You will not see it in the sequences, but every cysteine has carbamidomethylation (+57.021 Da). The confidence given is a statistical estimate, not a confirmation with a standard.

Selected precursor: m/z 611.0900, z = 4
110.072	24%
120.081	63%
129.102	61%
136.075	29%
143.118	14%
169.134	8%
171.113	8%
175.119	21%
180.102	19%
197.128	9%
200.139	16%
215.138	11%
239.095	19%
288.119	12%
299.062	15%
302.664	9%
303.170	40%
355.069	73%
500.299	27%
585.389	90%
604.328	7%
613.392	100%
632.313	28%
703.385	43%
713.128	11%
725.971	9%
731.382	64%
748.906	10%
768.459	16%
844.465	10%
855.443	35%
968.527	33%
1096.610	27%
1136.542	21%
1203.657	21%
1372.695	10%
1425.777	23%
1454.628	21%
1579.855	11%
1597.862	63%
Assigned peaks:
ion	m/z
immonium F	120.08
immonium Y	136.08
y1	175.12
int TAD	288.12
b5	632.31
a6	703.39
b6	731.38
y12++	748.91
b7	844.47
y6	855.44
y7	968.53
y8	1096.61
y11	1425.78
y13-H2O	1579.86
y13	1597.86
Peptide candidates:
* SQRPYVLTADTLKLYQNKFR (confidence 0.90)
Modifications: none; Theoretical neutral mass: 2440.3227 Da; Precursor mass error: +3.4 ppm; Explained intensity: 42%; Protein: Collagen alpha-3(VI) chain (Col6a3, E9PWQ3); Protein positions: 1916-1935; Precursor neutral mass: 2440.331 Da; Residues whose order the peaks leave open: S1-Y5, D10-L12, Y15-F19

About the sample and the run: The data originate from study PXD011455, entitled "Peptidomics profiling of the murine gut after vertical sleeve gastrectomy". Species sampled: Mus musculus. Recorded for this sample: extract: 80% acetonitrile supernatant, HLB solid phase extraction, reduced and alkylated peptides. Prep note: protease digestion skipped. The measurements were made on Q Exactive.